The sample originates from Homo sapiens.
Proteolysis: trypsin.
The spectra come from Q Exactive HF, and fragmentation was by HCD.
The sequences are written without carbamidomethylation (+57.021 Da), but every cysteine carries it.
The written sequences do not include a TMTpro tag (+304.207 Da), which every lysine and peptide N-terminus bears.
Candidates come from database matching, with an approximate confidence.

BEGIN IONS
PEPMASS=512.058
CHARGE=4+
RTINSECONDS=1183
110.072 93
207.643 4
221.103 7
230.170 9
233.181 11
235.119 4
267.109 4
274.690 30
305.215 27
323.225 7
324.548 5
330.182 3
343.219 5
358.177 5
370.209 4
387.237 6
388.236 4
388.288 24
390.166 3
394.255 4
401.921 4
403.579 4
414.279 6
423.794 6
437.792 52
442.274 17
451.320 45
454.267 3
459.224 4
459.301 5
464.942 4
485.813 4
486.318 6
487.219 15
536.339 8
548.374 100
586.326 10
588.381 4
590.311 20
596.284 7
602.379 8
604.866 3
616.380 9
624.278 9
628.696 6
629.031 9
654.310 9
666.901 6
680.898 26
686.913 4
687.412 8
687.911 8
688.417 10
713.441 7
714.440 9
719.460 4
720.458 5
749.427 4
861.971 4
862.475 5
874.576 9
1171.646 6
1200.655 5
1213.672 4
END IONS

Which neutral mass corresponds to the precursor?
Taking the proton mass 1.00728 off the m/z and then multiplying by 4 gives 2044.203 Da.

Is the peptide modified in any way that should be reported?
No modification to report.

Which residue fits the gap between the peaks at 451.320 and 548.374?
Gap: 97.054 | Match: proline (P) | Residue mass: 97.053

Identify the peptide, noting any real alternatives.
{"HKPPYEHPK": 0.99}

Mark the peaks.
y2 at 548.374, imm. H at 110.072, b2²⁺ at 437.792, y1 at 451.320, y2²⁺ at 274.690, cleaved tag at 305.215, b6²⁺ at 680.898, b1 at 442.274, internal PPYE at 487.219, y7²⁺ at 586.326, internal PPYEH at 624.278, b5²⁺ at 616.380, b2 at 874.576, y7 at 1171.646, b3²⁺ at 486.318, a1 at 414.279, b3³⁺ at 324.548, internal PPY at 358.177, y3²⁺ at 343.219, internal EH at 267.109, b7²⁺ at 749.427, internal HP at 235.119, internal PYE at 390.166, b6³⁺ at 454.267